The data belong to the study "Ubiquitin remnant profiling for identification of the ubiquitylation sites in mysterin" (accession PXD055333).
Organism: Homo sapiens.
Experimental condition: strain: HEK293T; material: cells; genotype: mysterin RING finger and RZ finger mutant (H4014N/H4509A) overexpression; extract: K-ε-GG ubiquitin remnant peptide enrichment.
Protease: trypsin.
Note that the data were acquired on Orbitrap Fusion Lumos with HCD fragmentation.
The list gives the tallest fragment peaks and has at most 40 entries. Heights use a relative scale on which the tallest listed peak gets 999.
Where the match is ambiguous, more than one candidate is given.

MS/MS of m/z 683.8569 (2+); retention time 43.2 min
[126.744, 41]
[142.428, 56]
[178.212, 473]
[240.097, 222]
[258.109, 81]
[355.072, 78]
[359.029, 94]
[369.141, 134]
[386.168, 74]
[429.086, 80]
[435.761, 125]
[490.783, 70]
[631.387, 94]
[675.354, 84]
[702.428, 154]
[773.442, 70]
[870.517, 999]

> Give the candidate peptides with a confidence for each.
(-17.03)-QQEQPAATK(+114.04)IR (confidence 99%)

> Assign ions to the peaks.
631.387 y4
702.428 y5 +A
870.517 y7 +PA
435.761 y7++
240.097 b2 +(-17.03)-QQ
369.141 b3 +E
490.783 y8-H2O++
675.354 prec-NH3++
258.109 QE internal
386.168 QEQ internal